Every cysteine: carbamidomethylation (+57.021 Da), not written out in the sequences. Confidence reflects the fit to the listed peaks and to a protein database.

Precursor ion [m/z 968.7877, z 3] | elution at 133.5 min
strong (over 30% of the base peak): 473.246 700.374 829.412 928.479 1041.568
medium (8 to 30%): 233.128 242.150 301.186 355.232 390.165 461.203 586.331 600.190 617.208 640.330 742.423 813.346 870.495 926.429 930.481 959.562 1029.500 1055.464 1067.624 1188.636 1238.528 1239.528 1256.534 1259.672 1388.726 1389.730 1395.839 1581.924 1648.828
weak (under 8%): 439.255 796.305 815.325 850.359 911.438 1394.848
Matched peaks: internal PYE at 390.165; internal PVLE at 439.255; internal PYEA at 461.203; y5 at 473.246; y6 at 586.331; b6-NH3 at 600.190; b6 at 617.208; internal PVLESN at 640.330; y7 at 700.374; b8-NH3 at 796.305; b8 at 813.346; y8 at 829.412; b9 at 926.429; y9 at 928.479; y10 at 1041.568; b10 at 1055.464; y11 at 1188.636; b12-H2O at 1238.528; b12-NH3 at 1239.528; b12 at 1256.534; y12 at 1259.672; y13 at 1388.726; y13 M+1 at 1389.730; y15 at 1648.828
Call: DANDNSPVLESNPYEAFIVENLPGGSR
Match probability: 99%
Runners-up: n/a
Mods: none
Chemical formula: C125H190N34O46
Calculated mass: 2903.3573 Da
Share of listed intensity explained: 78%
Measured neutral mass: 2903.341 Da
Order not shown by the fragments: D1-S6, P7-V8, S11-N12, P13-Y14, P23-R27

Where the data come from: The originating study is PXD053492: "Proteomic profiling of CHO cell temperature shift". The sample derives from Cricetulus griseus. The study asks how lowering culture temperature changes the proteome of a monoclonal antibody-producing CHO-K1 cell line. Shake-flask cultures were grown at 37 °C, and after 48 h some flasks were shifted to 31 °C while the others stayed at 37 °C. Cells were sampled for label-free LC-MS/MS proteomics. Experimental condition: strain: CHO-K1 (monoclonal antibody producing); material: cells; medium: SFM-II; treatment: temperature shift to 31 °C. Cleavage enzyme: trypsin. The spectra come from Orbitrap Eclipse, and fragmentation was by HCD.